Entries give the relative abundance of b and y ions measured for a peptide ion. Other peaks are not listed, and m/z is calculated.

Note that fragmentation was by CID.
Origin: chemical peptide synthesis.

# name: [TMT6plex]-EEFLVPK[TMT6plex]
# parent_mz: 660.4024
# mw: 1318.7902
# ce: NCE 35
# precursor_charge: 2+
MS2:
MZ 961.592 intensity 7.0 ann y6+
MZ 847.476 intensity 72.0 ann b5+
MZ 832.549 intensity 13.0 ann y5+
MZ 748.408 intensity 47.0 ann b4+
MZ 685.481 intensity 7.0 ann y4+
MZ 635.324 intensity 20.0 ann b3+
MZ 572.397 intensity 13.0 ann y3+
MZ 488.255 intensity 20.0 ann b2+
MZ 473.328 intensity 100.0 ann y2+
MZ 376.276 intensity 10.0 ann y1+
MZ 359.213 intensity 9.0 ann b1+

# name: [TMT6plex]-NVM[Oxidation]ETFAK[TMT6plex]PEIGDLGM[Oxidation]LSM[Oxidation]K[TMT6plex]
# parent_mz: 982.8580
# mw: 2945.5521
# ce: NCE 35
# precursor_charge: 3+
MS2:
MZ 1551.796 intensity 16.7 ann y12+
MZ 1395.771 intensity 33.3 ann b8+
MZ 1212.617 intensity 16.7 ann y9+
MZ 1040.568 intensity 50.0 ann y7+
MZ 1010.545 intensity 33.3 ann b14++
MZ 955.031 intensity 83.3 ann y13++
MZ 954.003 intensity 50.0 ann b13++
MZ 867.979 intensity 33.3 ann b11++
MZ 811.437 intensity 33.3 ann b10++
MZ 698.389 intensity 100.0 ann b8++

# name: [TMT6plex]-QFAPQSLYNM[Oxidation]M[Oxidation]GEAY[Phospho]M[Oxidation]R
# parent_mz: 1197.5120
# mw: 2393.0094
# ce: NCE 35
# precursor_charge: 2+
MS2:
MZ 1889.727 intensity 6.0 ann y15+
MZ 1829.840 intensity 6.0 ann b14+
MZ 1818.690 intensity 26.0 ann y14+
MZ 1758.803 intensity 18.0 ann b13+
MZ 1721.637 intensity 6.0 ann y13+
MZ 1629.760 intensity 1.0 ann b12+
MZ 1593.578 intensity 14.0 ann y12+
MZ 1572.739 intensity 5.0 ann b11+
MZ 1506.546 intensity 4.0 ann y11+
MZ 1425.703 intensity 8.0 ann b10+
MZ 1393.462 intensity 19.0 ann y10+
MZ 1278.668 intensity 17.0 ann b9+
MZ 1230.399 intensity 15.0 ann y9+
MZ 1164.625 intensity 86.0 ann b8+
MZ 1018.901 intensity 7.0 ann y16++
MZ 1001.562 intensity 34.0 ann b7+
MZ 969.321 intensity 9.0 ann y7+
MZ 945.367 intensity 6.0 ann y15++
MZ 909.848 intensity 5.0 ann y14++
MZ 888.478 intensity 17.0 ann b6+
MZ 861.322 intensity 4.0 ann y13++
MZ 822.285 intensity 15.0 ann y6+
MZ 801.446 intensity 34.0 ann b5+
MZ 797.293 intensity 2.0 ann y12++
MZ 765.264 intensity 3.0 ann y5+
MZ 753.777 intensity 3.0 ann y11++
MZ 673.387 intensity 7.0 ann b4+
MZ 636.221 intensity 18.0 ann y4+
MZ 576.334 intensity 100.0 ann b3+
MZ 565.184 intensity 7.0 ann y3+
MZ 505.297 intensity 35.0 ann b2+
MZ 358.229 intensity 15.0 ann b1+

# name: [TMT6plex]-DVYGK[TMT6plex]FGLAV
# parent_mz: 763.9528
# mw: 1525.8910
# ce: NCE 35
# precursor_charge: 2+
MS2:
MZ 1225.698 intensity 1.0 ann b7+
MZ 1182.708 intensity 4.0 ann y9+
MZ 1083.640 intensity 28.0 ann y8+
MZ 1021.608 intensity 3.0 ann b5+
MZ 920.577 intensity 10.0 ann y7+
MZ 863.555 intensity 2.0 ann y6+
MZ 705.413 intensity 89.0 ann b9++
MZ 669.895 intensity 100.0 ann b8++
MZ 664.350 intensity 3.0 ann b4+
MZ 613.353 intensity 45.0 ann b7++
MZ 607.329 intensity 6.0 ann b3+
MZ 591.858 intensity 2.0 ann y9++
MZ 584.842 intensity 19.0 ann b6++
MZ 542.324 intensity 2.0 ann y8++
MZ 511.308 intensity 13.0 ann b5++
MZ 444.266 intensity 32.0 ann b2+
MZ 345.197 intensity 6.0 ann b1+

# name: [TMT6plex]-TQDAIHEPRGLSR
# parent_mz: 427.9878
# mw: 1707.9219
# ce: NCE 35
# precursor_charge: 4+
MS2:
MZ 758.425 intensity 8.0 ann b5+
MZ 645.341 intensity 13.0 ann b4+
MZ 625.834 intensity 2.0 ann y11++
MZ 574.303 intensity 16.0 ann b3+
MZ 568.320 intensity 5.0 ann y10++
MZ 532.802 intensity 20.0 ann y9++
MZ 512.767 intensity 85.0 ann b7++
MZ 483.267 intensity 1.0 ann b11+++
MZ 476.260 intensity 64.0 ann y8++
MZ 460.244 intensity 3.0 ann y12+++
MZ 459.276 intensity 5.0 ann b2+
MZ 448.245 intensity 17.0 ann b6++
MZ 432.257 intensity 1.0 ann y4+
MZ 417.558 intensity 8.0 ann y11+++
MZ 407.730 intensity 10.0 ann y7++
MZ 375.235 intensity 2.0 ann y3+
MZ 355.537 intensity 6.0 ann y9+++
MZ 343.209 intensity 100.0 ann y6++
MZ 331.218 intensity 2.0 ann b1+
MZ 317.842 intensity 21.0 ann y8+++
MZ 175.119 intensity 3.0 ann y1+

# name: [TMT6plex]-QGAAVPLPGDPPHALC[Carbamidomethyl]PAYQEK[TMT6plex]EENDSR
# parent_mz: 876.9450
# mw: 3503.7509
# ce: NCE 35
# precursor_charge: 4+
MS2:
MZ 1320.121 intensity 7.0 ann y21++
MZ 1185.571 intensity 16.0 ann y18++
MZ 1137.045 intensity 13.0 ann y17++
MZ 1135.631 intensity 30.0 ann b10+
MZ 1106.564 intensity 1.0 ann y7+
MZ 1088.518 intensity 4.0 ann y16++
MZ 1081.876 intensity 15.0 ann b26+++
MZ 1020.604 intensity 7.0 ann b9+
MZ 984.470 intensity 6.0 ann y14++
MZ 962.506 intensity 3.0 ann b23+++
MZ 950.462 intensity 4.0 ann y23+++
MZ 927.928 intensity 3.0 ann y13++
MZ 880.417 intensity 1.0 ann y21+++
MZ 866.530 intensity 8.0 ann b7+
MZ 847.913 intensity 6.0 ann y12++
MZ 825.962 intensity 2.0 ann b15++
MZ 799.386 intensity 1.0 ann y11++
MZ 790.716 intensity 100.0 ann y18+++
MZ 769.420 intensity 3.0 ann b14++
MZ 758.365 intensity 4.0 ann y17+++
MZ 733.901 intensity 1.0 ann b13++
MZ 726.015 intensity 10.0 ann y16+++
MZ 656.393 intensity 17.0 ann b5+
MZ 620.263 intensity 1.0 ann y5+
MZ 557.324 intensity 3.0 ann b4+
MZ 486.287 intensity 1.0 ann b3+
MZ 262.151 intensity 2.0 ann y2+

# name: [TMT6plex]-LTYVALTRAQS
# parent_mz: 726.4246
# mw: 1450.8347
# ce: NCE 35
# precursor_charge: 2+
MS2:
MZ 1218.741 intensity 3.0 ann b9+
MZ 1147.704 intensity 2.0 ann b8+
MZ 1109.595 intensity 73.0 ann y10+
MZ 1008.547 intensity 41.0 ann y9+
MZ 991.603 intensity 14.0 ann b7+
MZ 890.555 intensity 36.0 ann b6+
MZ 845.484 intensity 34.0 ann y8+
MZ 777.471 intensity 54.0 ann b5+
MZ 746.416 intensity 36.0 ann y7+
MZ 706.434 intensity 44.0 ann b4+
MZ 675.378 intensity 16.0 ann y6+
MZ 673.903 intensity 100.0 ann b10++
MZ 609.874 intensity 15.0 ann b9++
MZ 607.365 intensity 33.0 ann b3+
MZ 574.355 intensity 48.0 ann b8++
MZ 562.294 intensity 12.0 ann y5+
MZ 461.247 intensity 5.0 ann y4+
MZ 444.302 intensity 22.0 ann b2+
MZ 343.254 intensity 29.0 ann b1+

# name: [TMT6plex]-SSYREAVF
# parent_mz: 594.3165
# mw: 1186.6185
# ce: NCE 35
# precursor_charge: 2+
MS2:
MZ 1022.547 intensity 6.0 ann b7+
MZ 923.478 intensity 5.0 ann b6+
MZ 871.431 intensity 12.0 ann y7+
MZ 852.441 intensity 1.0 ann b5+
MZ 784.399 intensity 5.0 ann y6+
MZ 723.399 intensity 3.0 ann b4+
MZ 621.336 intensity 3.0 ann y5+
MZ 567.298 intensity 13.0 ann b3+
MZ 511.777 intensity 100.0 ann b7++
MZ 462.243 intensity 48.0 ann b6++
MZ 426.724 intensity 27.0 ann b5++
MZ 404.234 intensity 9.0 ann b2+
MZ 362.203 intensity 10.0 ann b4++
MZ 317.202 intensity 3.0 ann b1+
MZ 265.155 intensity 3.0 ann y2+

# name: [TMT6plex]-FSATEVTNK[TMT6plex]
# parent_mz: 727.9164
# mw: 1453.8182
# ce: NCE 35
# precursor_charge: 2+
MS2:
MZ 1079.557 intensity 53.0 ann b8+
MZ 1078.594 intensity 94.0 ann y8+
MZ 991.562 intensity 40.0 ann y7+
MZ 965.514 intensity 28.0 ann b7+
MZ 920.525 intensity 63.0 ann y6+
MZ 864.466 intensity 61.0 ann b6+
MZ 819.477 intensity 44.0 ann y5+
MZ 765.398 intensity 100.0 ann b5+
MZ 690.435 intensity 84.0 ann y4+
MZ 636.355 intensity 39.0 ann b4+
MZ 591.366 intensity 95.0 ann y3+
MZ 535.308 intensity 44.0 ann b3+
MZ 490.319 intensity 34.0 ann y2+
MZ 464.271 intensity 44.0 ann b2+
MZ 460.766 intensity 1.0 ann y6++
MZ 377.239 intensity 57.0 ann b1+
MZ 376.276 intensity 39.0 ann y1+
MZ 345.721 intensity 2.0 ann y4++

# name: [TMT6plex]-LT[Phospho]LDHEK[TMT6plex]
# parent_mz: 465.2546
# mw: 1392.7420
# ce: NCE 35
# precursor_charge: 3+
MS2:
MZ 752.379 intensity 14.0 ann b4+
MZ 642.377 intensity 4.0 ann y3+
MZ 637.352 intensity 2.0 ann b3+
MZ 524.268 intensity 8.0 ann b2+
MZ 509.744 intensity 22.0 ann b6++
MZ 505.318 intensity 67.0 ann y2+
MZ 445.223 intensity 40.0 ann b5++
MZ 435.748 intensity 52.0 ann y5++
MZ 379.206 intensity 10.0 ann y4++
MZ 376.276 intensity 48.0 ann y1+
MZ 343.254 intensity 3.0 ann b1+
MZ 321.692 intensity 100.0 ann y3++
MZ 253.163 intensity 1.0 ann y2++

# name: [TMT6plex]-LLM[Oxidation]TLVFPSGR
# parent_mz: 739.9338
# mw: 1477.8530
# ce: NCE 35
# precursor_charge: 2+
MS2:
MZ 1304.749 intensity 8.0 ann b10+
MZ 1247.727 intensity 3.4 ann b9+
MZ 1136.613 intensity 56.8 ann y10+
MZ 1063.642 intensity 100.0 ann b7+
MZ 1023.529 intensity 38.6 ann y9+
MZ 916.574 intensity 79.5 ann b6+
MZ 876.494 intensity 55.7 ann y8+
MZ 817.505 intensity 39.8 ann b5+
MZ 775.446 intensity 46.6 ann y7+
MZ 704.421 intensity 27.3 ann b4+
MZ 662.362 intensity 46.6 ann y6+
MZ 603.374 intensity 21.6 ann b3+
MZ 568.810 intensity 1.1 ann y10++
MZ 563.294 intensity 83.0 ann y5+
MZ 512.268 intensity 2.3 ann y9++
MZ 456.338 intensity 75.0 ann b2+
MZ 416.225 intensity 69.3 ann y4+
MZ 388.227 intensity 4.5 ann y7++
MZ 343.254 intensity 88.6 ann b1+
MZ 331.685 intensity 1.1 ann y6++
MZ 319.172 intensity 3.4 ann y3+
MZ 232.140 intensity 2.3 ann y2+

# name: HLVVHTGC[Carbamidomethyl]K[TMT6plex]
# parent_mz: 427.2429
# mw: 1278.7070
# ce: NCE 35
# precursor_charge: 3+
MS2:
MZ 694.376 intensity 19.0 ann y4+
MZ 593.328 intensity 39.0 ann y3+
MZ 586.346 intensity 28.0 ann b5+
MZ 571.831 intensity 53.0 ann y8++
MZ 536.306 intensity 22.0 ann y2+
MZ 515.289 intensity 100.0 ann y7++
MZ 465.755 intensity 16.0 ann y6++
MZ 452.727 intensity 8.0 ann b8++
MZ 449.287 intensity 16.0 ann b4+
MZ 416.221 intensity 23.0 ann y5++
MZ 376.276 intensity 39.0 ann y1+
MZ 372.711 intensity 14.0 ann b7++
MZ 350.219 intensity 36.0 ann b3+
MZ 347.691 intensity 39.0 ann y4++
MZ 344.200 intensity 35.0 ann b6++
MZ 297.168 intensity 5.0 ann y3++
MZ 293.677 intensity 27.0 ann b5++
MZ 268.657 intensity 23.0 ann y2++
MZ 251.150 intensity 40.0 ann b2+
MZ 175.613 intensity 3.0 ann b3++
MZ 126.079 intensity 1.0 ann b2++

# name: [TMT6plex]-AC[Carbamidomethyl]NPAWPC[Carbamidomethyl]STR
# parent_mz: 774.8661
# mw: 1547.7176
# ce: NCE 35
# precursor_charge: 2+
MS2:
MZ 1374.613 intensity 6.4 ann b10+
MZ 1273.566 intensity 2.1 ann b9+
MZ 1248.525 intensity 23.4 ann y10+
MZ 1186.533 intensity 4.3 ann b8+
MZ 1088.494 intensity 21.3 ann y9+
MZ 974.451 intensity 74.5 ann y8+
MZ 929.450 intensity 91.5 ann b6+
MZ 877.398 intensity 8.5 ann y7+
MZ 806.361 intensity 23.4 ann y6+
MZ 743.371 intensity 100.0 ann b5+
MZ 672.334 intensity 10.6 ann b4+
MZ 620.282 intensity 85.1 ann y5+
MZ 575.281 intensity 53.2 ann b3+
MZ 523.229 intensity 2.1 ann y4+
MZ 461.238 intensity 17.0 ann b2+
MZ 363.199 intensity 2.1 ann y3+
MZ 301.207 intensity 10.6 ann b1+
MZ 276.167 intensity 2.1 ann y2+

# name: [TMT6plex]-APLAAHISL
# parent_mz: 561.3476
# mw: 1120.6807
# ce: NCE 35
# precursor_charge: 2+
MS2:
MZ 821.488 intensity 2.0 ann y8+
MZ 790.477 intensity 7.0 ann b6+
MZ 653.418 intensity 30.0 ann b5+
MZ 582.381 intensity 4.0 ann b4+
MZ 540.314 intensity 2.0 ann y5+
MZ 511.344 intensity 3.0 ann b3+
MZ 495.800 intensity 43.0 ann b8++
MZ 469.277 intensity 3.0 ann y4+
MZ 452.284 intensity 64.0 ann b7++
MZ 395.742 intensity 100.0 ann b6++
MZ 301.207 intensity 2.0 ann b1+